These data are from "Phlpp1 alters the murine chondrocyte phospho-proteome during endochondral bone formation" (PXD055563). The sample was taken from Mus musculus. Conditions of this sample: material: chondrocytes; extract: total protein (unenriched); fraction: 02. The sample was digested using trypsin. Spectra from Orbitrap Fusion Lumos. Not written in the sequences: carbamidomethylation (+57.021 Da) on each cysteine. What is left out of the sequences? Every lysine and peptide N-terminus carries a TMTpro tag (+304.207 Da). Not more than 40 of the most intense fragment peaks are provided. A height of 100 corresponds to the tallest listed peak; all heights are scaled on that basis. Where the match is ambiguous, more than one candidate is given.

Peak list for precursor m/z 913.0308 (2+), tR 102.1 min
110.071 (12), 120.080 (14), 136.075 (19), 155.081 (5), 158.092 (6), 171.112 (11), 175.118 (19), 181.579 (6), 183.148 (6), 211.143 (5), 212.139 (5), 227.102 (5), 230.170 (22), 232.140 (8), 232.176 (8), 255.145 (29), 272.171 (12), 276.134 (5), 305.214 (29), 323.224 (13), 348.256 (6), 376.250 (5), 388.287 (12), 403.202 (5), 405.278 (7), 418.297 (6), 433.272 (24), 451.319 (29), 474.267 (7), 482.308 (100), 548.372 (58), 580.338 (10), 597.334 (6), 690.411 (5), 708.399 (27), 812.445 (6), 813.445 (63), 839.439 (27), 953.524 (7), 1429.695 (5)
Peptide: QFQMIPLDPK [very high, 99%]
Chemical formula: C72[13C]14H139N15[15N]4O21S
Error: +0.3 ppm
Intensity explained: 34%
Bonds covered: 6 of 9
Species: Mus musculus
Residues whose order the peaks leave open: I5-D8
Peaks accounted for: 548.372 -> y2 | 305.214 -> cleaved tag | 451.319 -> y1 | 708.399 -> b3 | 839.439 -> b4 | 433.272 -> b1 | 120.080 -> Imm-F | 580.338 -> b2 | 405.278 -> a1